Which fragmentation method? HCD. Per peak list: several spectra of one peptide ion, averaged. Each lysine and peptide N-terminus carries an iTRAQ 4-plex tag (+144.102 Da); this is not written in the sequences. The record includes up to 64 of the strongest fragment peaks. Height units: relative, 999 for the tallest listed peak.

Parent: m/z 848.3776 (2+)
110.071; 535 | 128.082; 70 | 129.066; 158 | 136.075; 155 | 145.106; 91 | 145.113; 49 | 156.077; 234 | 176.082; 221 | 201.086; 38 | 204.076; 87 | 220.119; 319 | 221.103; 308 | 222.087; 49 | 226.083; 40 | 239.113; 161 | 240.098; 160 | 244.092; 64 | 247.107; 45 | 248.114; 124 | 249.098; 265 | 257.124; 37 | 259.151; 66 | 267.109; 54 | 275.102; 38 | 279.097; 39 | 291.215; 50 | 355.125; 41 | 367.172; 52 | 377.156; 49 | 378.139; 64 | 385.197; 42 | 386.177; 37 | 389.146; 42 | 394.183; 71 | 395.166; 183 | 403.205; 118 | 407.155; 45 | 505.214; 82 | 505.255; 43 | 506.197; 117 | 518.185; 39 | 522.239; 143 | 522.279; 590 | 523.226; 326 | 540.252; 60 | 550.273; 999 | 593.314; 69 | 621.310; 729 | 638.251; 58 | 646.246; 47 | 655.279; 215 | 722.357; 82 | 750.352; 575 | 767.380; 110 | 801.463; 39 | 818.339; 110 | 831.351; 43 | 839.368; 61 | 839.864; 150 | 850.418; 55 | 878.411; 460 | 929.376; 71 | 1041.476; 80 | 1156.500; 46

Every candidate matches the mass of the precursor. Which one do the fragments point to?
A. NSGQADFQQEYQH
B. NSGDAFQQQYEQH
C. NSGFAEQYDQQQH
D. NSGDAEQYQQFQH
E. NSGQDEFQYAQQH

NSGFAEQYDQQQH, labeled C.

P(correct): 0.99
Assigned peaks: imm(H) (110.071) | imm(Y) (136.075) | tag ion (145.106) | y1 (156.077) | int. AE (201.086) | int. DQ (244.092) | int. QQ (257.124) | b1 (259.151) | y2-NH3 (267.109) | int. YD (279.097) | b3-H2O (385.197) | b3-NH3 (386.177) | y3-H2O (394.183) | y3-NH3 (395.166) | b3 (403.205) | int. QYD (407.155) | y4-H2O (522.239) | a4 (522.279) | y4-NH3 (523.226) | y4 (540.252) | b4 (550.273) | a5 (593.314) | b5 (621.310) | y5-NH3 (638.251) | y5 (655.279) | a6 (722.357) | b6 (750.352) | y6 (818.339) | p-H2O²⁺ (839.368) | p-NH3²⁺ (839.864) | a7 (850.418) | b7 (878.411) | y7-NH3 (929.376) | b8 (1041.476) | b9 (1156.500)